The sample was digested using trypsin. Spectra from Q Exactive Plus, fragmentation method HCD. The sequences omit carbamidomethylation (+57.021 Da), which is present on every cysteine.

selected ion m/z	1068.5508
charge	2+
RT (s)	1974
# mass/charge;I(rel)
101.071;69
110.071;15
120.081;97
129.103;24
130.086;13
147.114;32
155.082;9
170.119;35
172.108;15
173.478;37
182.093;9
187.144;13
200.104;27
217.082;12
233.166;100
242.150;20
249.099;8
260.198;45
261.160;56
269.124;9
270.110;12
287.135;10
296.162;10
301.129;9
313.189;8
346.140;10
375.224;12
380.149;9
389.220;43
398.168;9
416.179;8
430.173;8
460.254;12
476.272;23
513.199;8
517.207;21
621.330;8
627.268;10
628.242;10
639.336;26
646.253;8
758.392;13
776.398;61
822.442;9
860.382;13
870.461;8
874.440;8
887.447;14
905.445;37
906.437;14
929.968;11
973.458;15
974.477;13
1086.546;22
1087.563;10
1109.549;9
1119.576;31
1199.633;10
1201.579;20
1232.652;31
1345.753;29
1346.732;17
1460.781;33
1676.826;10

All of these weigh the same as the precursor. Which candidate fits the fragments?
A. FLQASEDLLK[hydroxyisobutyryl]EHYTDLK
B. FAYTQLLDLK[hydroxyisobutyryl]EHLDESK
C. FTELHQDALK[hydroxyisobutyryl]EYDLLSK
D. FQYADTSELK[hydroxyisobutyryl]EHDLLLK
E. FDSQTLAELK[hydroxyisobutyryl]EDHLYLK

Which one? A, FLQASEDLLK[hydroxyisobutyryl]EHYTDLK.

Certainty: 90%
Peak assignments:
101.071 Q immonium
110.071 H immonium
120.081 F immonium
129.103 y(1)-H2O
130.086 y(1)-NH3
147.114 y(1)
172.108 QA-CO internal
200.104 QA internal
217.082 SE internal
233.166 a(2)
242.150 LQ internal
260.198 y(2)
261.160 b(2)
269.124 QAS-H2O internal
287.135 QAS internal
301.129 HY internal
313.189 LQA internal
375.224 y(3)
380.149 YTD internal
389.220 b(3)
416.179 QASE internal
430.173 EHY internal
460.254 b(4)
476.272 y(4)
517.207 HYTD internal
621.330 y(5)-H2O
639.336 y(5)
758.392 y(6)-H2O
776.398 y(6)
874.440 y(14)²⁺
905.445 y(7)
929.968 y(15)-NH3²⁺
1119.576 y(8)
1232.652 y(9)
1345.753 y(10)
1460.781 y(11)
1676.826 y(13)